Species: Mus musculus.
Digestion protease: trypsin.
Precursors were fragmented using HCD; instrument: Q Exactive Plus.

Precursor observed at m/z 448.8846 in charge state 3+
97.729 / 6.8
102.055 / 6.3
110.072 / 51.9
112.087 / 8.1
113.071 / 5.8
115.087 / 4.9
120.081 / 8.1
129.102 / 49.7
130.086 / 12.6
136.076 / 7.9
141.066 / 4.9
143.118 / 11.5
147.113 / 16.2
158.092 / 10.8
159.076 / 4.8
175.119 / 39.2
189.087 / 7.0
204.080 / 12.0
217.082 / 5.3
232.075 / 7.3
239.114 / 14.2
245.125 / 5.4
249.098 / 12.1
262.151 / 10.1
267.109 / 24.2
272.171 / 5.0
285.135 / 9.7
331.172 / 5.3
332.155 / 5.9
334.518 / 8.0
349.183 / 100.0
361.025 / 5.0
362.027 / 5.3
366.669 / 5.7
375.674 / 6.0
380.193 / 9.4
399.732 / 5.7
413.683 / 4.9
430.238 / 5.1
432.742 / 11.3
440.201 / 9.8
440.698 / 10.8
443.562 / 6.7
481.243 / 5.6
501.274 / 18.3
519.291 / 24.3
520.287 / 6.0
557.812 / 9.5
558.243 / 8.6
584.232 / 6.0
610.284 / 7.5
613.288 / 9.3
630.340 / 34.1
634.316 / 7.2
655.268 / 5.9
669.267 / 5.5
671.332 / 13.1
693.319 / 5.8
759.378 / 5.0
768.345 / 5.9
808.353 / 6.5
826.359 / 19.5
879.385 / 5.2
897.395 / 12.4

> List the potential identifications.
IEHTETDAVSSR (99%)

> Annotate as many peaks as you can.
102.055 E immonium, 110.072 H immonium, 112.087 R-NH3 immonium, 158.092 y1-NH3, 175.119 y1, 189.087 int. TD-CO, 217.082 int. TD, 239.114 int. HT, 245.125 y2-NH3, 249.098 int. EH-H2O, 262.151 y2, 267.109 int. EH, 331.172 y3-H2O, 332.155 y3-NH3, 349.183 y3, 380.193 b3, 413.683 b7(2+), 430.238 y4-H2O, 481.243 b4, 501.274 y5-H2O, 519.291 y5, 610.284 b5, 634.316 y6, 693.319 b6-H2O, 808.353 b7-H2O, 826.359 b7, 879.385 b8-H2O, 897.395 b8

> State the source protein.
Mechanosensitive cation channel TMEM63B (Tmem63b, Q3TWI9), residues 743 to 754.

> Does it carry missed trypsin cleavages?
No site was missed.